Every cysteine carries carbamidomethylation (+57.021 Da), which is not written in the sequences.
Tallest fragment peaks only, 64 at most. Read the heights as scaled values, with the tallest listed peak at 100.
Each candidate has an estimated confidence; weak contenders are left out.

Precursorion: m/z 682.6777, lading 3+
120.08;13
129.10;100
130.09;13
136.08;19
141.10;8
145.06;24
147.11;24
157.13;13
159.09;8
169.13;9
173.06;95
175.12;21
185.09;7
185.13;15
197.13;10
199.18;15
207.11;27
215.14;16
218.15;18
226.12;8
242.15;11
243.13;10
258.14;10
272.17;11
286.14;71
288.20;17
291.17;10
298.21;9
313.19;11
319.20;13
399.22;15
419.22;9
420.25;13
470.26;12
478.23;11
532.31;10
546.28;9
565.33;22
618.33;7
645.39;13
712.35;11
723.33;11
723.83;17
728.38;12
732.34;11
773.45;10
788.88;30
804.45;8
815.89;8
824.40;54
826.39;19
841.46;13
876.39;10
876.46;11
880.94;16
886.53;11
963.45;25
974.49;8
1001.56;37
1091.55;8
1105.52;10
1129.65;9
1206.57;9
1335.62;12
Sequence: (carb)-ELIALQEDKHNYETTAK [99%]
Elemental formula: C88H140N24O32 | Calculated monoisotopic mass: 2045.0065 Da | Precursor error: +2.3 ppm | Share of listed intensity explained: 66% | Bonds covered: 15 of 16 | Taxon: Homo sapiens | Residues whose order the peaks leave open: Y12-E13
Peak labels:
* 147.11 = y(1)
* 218.15 = y(2)
* 319.20 = y(3)
* 420.25 = y(4)
* 712.35 = y(6)
* 826.39 = y(7)
* 963.45 = y(8)
* 1091.55 = y(9)
* 546.28 = y(9)²⁺
* 1206.57 = y(10)
* 1335.62 = y(11)
* 732.34 = y(12)²⁺
* 788.88 = y(13)²⁺
* 824.40 = y(14)²⁺
* 880.94 = y(15)²⁺
* 173.06 = b(1)
* 286.14 = b(2)
* 399.22 = b(3)
* 470.26 = b(4)
* 129.10 = y(1)-H2O
* 130.09 = y(1)-NH3
* 723.33 = y(12)-H2O²⁺
* 723.83 = y(12)-NH3²⁺
* 815.89 = y(14)-NH3²⁺
* 565.33 = b(5)-H2O
* 145.06 = a(1)
* 258.14 = a(2)
* 157.13 = int(IA-CO)
* 185.13 = int(IA)
* 242.15 = int(LQ)
* 298.21 = int(LIA)
* 313.19 = int(ALQ)
* 136.08 = Imm-Y

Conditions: Organism(s): Homo sapiens. The sample: clinical group: histologically normal; time: fetal; material: testis; extract: basic reversed-phase peptide fractionation; method: basic reversed-phase fractionation, LTQ Orbitrap Elite; fraction: 27. Proteins were digested with trypsin. How were the ions fragmented? By HCD.